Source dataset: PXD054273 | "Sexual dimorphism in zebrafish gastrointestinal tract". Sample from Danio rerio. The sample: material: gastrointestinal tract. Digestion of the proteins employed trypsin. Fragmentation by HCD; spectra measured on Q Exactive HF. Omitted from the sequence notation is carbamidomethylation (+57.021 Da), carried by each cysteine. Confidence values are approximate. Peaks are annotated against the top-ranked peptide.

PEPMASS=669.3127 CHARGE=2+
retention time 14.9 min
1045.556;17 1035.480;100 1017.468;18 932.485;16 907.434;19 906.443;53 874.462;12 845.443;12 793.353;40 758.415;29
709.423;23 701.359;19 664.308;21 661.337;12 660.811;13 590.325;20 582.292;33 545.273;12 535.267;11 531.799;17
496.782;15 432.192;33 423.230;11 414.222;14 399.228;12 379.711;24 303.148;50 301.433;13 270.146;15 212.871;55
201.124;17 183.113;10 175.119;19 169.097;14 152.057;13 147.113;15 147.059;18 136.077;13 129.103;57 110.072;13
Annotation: 147.06 is a1, 175.12 is y1, 183.11 is int. SI-H2O, 201.12 is int. SI, 303.15 is b2, 432.19 is b3, 535.27 is y4, 545.27 is b4, 582.29 is y9(2+), 660.81 is p-NH3(2+), 664.31 is y5, 793.35 is y6, 906.44 is y7, 1017.47 is y8-H2O, 1035.48 is y8
ID: [Carbamyl]-MKELEESICR
Est. probability: 90%
Not ruled out: nothing close
Formula: C53H92N16O20S2
Theoretical neutral mass: 1336.6115 Da
Matched intensity: 48%
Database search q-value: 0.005
Neutral mass: 1336.611 Da